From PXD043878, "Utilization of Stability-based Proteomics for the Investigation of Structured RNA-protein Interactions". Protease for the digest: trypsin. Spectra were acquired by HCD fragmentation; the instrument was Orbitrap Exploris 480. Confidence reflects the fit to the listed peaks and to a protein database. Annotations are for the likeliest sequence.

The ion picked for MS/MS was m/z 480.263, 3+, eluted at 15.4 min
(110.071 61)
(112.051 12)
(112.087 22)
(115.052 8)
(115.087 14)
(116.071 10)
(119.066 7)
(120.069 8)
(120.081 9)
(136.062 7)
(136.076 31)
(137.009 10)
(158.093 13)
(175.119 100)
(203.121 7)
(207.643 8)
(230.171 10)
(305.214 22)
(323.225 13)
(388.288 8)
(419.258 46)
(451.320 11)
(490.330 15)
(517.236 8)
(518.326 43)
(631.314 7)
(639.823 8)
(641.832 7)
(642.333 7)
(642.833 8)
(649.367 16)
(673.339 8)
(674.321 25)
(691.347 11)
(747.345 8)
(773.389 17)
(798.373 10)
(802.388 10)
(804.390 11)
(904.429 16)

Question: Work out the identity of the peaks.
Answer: y1+ = 175.119; y6+ = 691.347; b1+ = 419.258; b2+ = 518.326; b3+ = 649.367; y1-NH3+ = 158.093; y6-H2O+ = 673.339; y6-NH3+ = 674.321; y7-NH3+ = 773.389; y8-NH3+ = 904.429; a2+ = 490.330; immonium R-NH3 = 112.087; cleaved tag = 305.214

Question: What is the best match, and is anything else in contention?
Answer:
* (tmtpro)-NVMVSTGRDR - 99%

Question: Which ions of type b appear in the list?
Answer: b1, b2 and b3.